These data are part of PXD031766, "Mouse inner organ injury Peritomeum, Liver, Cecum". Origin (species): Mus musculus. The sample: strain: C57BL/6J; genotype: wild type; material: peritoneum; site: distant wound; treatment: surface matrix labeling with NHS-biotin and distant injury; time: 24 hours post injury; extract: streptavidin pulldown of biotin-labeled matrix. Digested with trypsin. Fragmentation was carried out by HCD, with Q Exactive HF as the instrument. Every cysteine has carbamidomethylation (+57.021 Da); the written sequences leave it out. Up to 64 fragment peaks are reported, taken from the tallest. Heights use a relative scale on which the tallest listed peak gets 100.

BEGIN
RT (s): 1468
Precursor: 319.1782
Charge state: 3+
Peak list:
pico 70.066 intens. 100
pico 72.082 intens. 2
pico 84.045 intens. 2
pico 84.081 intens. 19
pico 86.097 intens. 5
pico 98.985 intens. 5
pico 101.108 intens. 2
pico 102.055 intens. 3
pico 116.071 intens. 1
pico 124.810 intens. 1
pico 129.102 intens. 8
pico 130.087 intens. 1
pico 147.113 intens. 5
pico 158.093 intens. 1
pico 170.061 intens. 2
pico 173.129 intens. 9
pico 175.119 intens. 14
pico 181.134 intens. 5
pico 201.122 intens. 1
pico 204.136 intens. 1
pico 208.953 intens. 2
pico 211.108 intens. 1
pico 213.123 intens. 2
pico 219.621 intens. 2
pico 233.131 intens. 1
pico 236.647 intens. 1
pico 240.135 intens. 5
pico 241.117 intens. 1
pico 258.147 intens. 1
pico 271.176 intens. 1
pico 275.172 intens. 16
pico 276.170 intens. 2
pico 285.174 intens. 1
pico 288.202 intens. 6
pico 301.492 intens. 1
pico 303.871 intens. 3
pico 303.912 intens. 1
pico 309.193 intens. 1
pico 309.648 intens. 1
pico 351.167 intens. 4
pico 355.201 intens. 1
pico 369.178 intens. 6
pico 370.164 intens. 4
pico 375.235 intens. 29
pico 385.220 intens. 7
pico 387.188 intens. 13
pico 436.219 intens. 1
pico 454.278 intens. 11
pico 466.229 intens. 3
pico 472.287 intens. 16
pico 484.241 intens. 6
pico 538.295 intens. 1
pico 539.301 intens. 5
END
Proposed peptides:
  KEEPPSLR | 99%
PTMs: none
Molecular formula: C41H70N12O14
Calculated monoisotopic mass: 954.5134 Da
Mass error: -0.7 ppm
Bonds covered: 6 of 7
Source protein: Fibrinogen beta chain (Fgb, Q8K0E8)
Organism: Mus musculus
Precursor neutral mass: 954.513 Da
Stretches of unproven order: K1-E2
Annotation:
175.12,y1
288.20,y2
375.24,y3
472.29,y4
236.65,y4 2+
285.17,y5 2+
258.15,b2
387.19,b3
484.24,b4
158.09,y1-NH3
271.18,y2-NH3
454.28,y4-H2O
276.17,y5-H2O 2+
240.14,b2-H2O
241.12,b2-NH3
369.18,b3-H2O
370.16,b3-NH3
466.23,b4-H2O
101.11,a1
173.13,SL-CO internal
201.12,SL internal
70.07,immonium P
84.05,immonium E-H2O
84.08,immonium K-NH3
86.10,immonium L/I
102.06,immonium E